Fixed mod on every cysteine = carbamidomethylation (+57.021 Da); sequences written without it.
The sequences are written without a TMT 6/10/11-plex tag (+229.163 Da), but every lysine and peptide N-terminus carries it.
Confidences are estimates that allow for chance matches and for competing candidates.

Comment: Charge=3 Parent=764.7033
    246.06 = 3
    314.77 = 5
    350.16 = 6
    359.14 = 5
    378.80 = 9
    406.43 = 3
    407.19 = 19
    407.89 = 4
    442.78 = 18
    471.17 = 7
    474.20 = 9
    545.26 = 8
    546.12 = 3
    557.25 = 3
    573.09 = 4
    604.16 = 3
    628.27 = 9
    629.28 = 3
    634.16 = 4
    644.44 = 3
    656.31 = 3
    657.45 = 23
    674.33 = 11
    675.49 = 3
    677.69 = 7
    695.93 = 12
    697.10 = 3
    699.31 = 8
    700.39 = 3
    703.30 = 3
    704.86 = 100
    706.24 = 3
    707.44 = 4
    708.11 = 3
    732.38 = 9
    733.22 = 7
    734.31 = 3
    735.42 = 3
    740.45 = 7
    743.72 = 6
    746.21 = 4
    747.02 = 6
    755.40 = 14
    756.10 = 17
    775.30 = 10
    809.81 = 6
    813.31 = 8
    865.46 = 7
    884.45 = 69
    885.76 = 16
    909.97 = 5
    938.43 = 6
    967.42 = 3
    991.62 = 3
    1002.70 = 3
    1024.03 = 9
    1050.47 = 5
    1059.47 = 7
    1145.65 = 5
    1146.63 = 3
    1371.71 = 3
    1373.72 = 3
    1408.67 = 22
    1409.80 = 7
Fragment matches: [(246.06, "y(2) +AR"), (359.14, "y(3) +L"), (474.20, "y(4) +D"), (545.26, "y(5) +A"), (674.33, "y(6) +E"), (775.30, "y(7) +T"), (938.43, "y(8) +Y"), (1408.67, "y(12)"), (704.86, "y(12)++"), (740.45, "y(13)++ +A"), (557.25, "b(3) +QQA"), (628.27, "b(4) +A"), (699.31, "b(5) +A"), (378.80, "b(6)++ +G"), (813.31, "b(7) +G"), (407.19, "b(7)++"), (884.45, "b(8) +A"), (442.78, "b(8)++"), (809.81, "b(14)++"), (909.97, "b(16)++ +EA"), (967.42, "b(17)++ +D"), (1024.03, "b(18)++ +L"), (1059.47, "b(19)++ +A"), (695.93, "y(12)-H2O++"), (865.46, "b(15)-H2O++"), (546.12, "y(5) isotope"), (629.28, "b(4) isotope"), (675.49, "y(6) isotope"), (700.39, "b(5) isotope"), (1409.80, "y(12) isotope")]
Likeliest peptide: QQAAAGGAPEDEYTEADLAR
Reliability: confident
Modified residues: only the fixed ones; Monoisotopic mass: 2291.0869 Da; Mass error: +0.5 ppm; Matched intensity: 67%; Bonds covered: 14 of 19; Protein match: DExH-box ATP-dependent RNA helicase DExH14 (PAPYR_865, A0ABQ8UVX9); Residues: 386-405; Organism: Paratrimastix pyriformis; Measured neutral mass: 2291.088 Da

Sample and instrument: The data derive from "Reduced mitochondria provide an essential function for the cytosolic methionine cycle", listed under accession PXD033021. Sample: Paratrimastix pyriformis. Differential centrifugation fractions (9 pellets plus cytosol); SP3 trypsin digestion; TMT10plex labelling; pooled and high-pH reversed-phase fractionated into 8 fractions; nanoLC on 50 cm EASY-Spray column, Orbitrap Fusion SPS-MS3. Recorded for this sample: material: cells; tmt channels: differential centrifugation subcellular fractions (LOPIT). Protein digestion was performed with trypsin. MS2 spectra: CID, acquired on Orbitrap Fusion. MS2 resolution: low (0.5 m/z tolerance).